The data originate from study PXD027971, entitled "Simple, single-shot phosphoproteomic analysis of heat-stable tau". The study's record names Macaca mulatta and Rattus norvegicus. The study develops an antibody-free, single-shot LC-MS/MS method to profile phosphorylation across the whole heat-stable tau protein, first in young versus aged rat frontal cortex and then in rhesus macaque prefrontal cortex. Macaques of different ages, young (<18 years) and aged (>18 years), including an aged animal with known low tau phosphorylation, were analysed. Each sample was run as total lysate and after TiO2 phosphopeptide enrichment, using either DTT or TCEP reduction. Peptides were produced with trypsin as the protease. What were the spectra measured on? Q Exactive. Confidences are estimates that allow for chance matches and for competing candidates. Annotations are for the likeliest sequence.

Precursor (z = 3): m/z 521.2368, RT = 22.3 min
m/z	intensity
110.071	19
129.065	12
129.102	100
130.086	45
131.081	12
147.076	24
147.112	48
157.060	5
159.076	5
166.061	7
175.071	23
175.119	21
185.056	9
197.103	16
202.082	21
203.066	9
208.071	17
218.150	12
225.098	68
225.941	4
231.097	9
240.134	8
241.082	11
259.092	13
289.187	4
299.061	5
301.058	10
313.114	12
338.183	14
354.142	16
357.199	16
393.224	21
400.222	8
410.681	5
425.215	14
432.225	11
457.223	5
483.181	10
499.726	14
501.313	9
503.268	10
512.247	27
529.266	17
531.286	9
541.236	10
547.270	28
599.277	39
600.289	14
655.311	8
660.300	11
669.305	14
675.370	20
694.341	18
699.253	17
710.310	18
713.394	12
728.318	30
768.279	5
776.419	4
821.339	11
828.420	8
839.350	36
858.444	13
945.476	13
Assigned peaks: 147.112 [y1 +K], 218.150 [y2 +A], 289.187 [y3 +A], 547.270 [y5 +EE], 675.370 [y6 +K], 338.183 [y6(2+)], 776.419 [y7 +T], 432.225 [y8(2+) +S], 669.305 [y12(2+)], 225.098 [b2 +SH], 354.142 [b3 +E], 483.181 [b4 +E], 699.253 [b6 +TD], 129.102 [y1-H2O], 130.086 [y1-NH3], 400.222 [y4-H2O], 529.266 [y5-H2O], 660.300 [y12-H2O(2+)], 768.279 [b7-H2O], 197.103 [a2], 110.071 [imm(H)]
ID: SHEETDSTKEEAAK 99%
Modifications: none
Formula: C62H100N18O29
Calculated mass: 1560.6904 Da
Precursor error: -1.1 ppm
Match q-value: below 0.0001